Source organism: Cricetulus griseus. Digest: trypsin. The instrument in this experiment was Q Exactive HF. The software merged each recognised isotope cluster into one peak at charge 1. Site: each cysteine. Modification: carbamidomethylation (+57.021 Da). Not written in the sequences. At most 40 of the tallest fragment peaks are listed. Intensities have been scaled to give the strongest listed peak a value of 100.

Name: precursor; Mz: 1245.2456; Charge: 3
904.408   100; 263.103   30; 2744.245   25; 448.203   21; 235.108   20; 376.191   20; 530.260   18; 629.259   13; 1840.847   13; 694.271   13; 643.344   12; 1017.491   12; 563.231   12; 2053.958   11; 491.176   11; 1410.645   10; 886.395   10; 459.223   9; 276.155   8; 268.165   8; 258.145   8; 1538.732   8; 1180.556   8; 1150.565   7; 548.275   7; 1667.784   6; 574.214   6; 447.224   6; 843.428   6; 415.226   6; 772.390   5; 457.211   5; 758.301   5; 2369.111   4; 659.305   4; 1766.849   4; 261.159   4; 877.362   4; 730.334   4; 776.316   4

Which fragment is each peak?
276.155 -> y(2), 448.203 -> y(4), 563.231 -> y(5), 694.271 -> y(6), 904.408 -> y(8), 1017.491 -> y(9), 1180.556 -> y(10), 1410.645 -> y(12), 1538.732 -> y(13), 1667.784 -> y(14), 1766.849 -> y(15), 2053.958 -> y(18), 2369.111 -> y(21), 2744.245 -> y(24), 263.103 -> b(2), 376.191 -> b(3), 447.224 -> b(4), 548.275 -> b(5), 258.145 -> y(2)-H2O, 886.395 -> y(8)-H2O, 530.260 -> b(5)-H2O, 643.344 -> b(6)-H2O, 772.390 -> b(7)-H2O, 843.428 -> b(8)-H2O, 235.108 -> a(2), 261.159 -> int FI, 457.211 -> int PLMD, 491.176 -> int PYDD, 629.259 -> int PLMDGD

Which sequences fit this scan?
1. DFIATLEAEPYDDTVGETVEKTEYIPLMDGDEK, confident

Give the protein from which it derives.
Microtubule-associated protein (I79_011286, G3HKQ7), residues 24 to 56; number of other genes with the same peptide: 2.

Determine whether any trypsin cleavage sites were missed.
Cleavage was missed after K21, for a total of 1.

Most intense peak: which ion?
Identity of m/z 904.408: y(8) - the last 8 residues (PLMDGDEK), charge 1+.

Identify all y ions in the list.
y2, y4, y5, y6, y8, y9, y10, y12, y13, y14, y15, y18, y21 and y24.